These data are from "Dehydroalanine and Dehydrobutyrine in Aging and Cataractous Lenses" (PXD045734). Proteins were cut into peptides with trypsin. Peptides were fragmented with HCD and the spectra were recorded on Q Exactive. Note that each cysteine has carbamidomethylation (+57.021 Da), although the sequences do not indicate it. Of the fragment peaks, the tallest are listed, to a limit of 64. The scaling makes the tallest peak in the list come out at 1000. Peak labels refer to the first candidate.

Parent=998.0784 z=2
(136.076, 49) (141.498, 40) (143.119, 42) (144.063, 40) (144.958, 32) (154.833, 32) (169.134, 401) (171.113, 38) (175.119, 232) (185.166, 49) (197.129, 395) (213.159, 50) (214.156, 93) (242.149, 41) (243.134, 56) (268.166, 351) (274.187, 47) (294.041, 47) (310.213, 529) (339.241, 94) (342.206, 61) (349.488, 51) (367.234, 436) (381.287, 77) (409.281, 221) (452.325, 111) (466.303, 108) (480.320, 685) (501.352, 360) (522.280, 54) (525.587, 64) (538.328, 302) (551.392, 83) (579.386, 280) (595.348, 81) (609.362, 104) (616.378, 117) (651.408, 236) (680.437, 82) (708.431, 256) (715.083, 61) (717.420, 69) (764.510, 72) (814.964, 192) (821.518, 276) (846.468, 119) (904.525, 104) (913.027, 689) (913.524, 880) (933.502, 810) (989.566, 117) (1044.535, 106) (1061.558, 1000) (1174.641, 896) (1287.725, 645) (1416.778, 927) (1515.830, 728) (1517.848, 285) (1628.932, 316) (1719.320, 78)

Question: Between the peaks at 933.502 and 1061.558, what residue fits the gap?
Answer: They sit 128.056 apart, and that matches glutamine (Q) (residue mass 128.059).

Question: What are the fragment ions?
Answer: 175.119 y1, 274.187 y2, 501.352 y4, 616.378 y5, 717.420 y6, 846.468 y7, 933.502 y8, 1061.558 y9, 1174.641 y10, 1287.725 y11, 1416.778 y12, 1515.830 y13, 1628.932 y14, 814.964 y14(2+), 913.027 y16(2+), 171.113 b2, 268.166 b3, 367.234 b4, 480.320 b5, 579.386 b6, 708.431 b7, 821.518 b8, 1044.535 y9-17, 522.280 y9-18(2+), 143.119 a2, 339.241 a4, 452.325 a5, 551.392 a6, 680.437 a7, 989.566 prec-17(2+), 169.134 PV-28 internal, 185.166 VL-28 internal, 197.129 PV internal, 213.159 VL internal, 214.156 LQ-28 internal, 242.149 LQ internal, 243.134 EL internal, 310.213 LPV internal, 409.281 PVLV internal, 538.328 PVLVE internal, 651.408 PVLVEL internal, 913.524 y16(2+) iso1

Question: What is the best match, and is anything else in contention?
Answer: GLPVLVELLQSETDKVVR (0.99)

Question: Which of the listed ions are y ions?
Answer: y1, y2, y4, y5, y6, y7, y8, y9, y10, y11, y12, y13, y14 and y16.

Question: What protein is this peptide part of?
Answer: Splicing regulator ARVCF (ARVCF, O00192), residues 710 to 727.

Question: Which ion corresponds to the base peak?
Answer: The ion y9 gives the peak at m/z 1061.558; it corresponds to the last 9 residues (QSETDKVVR), charge 1+.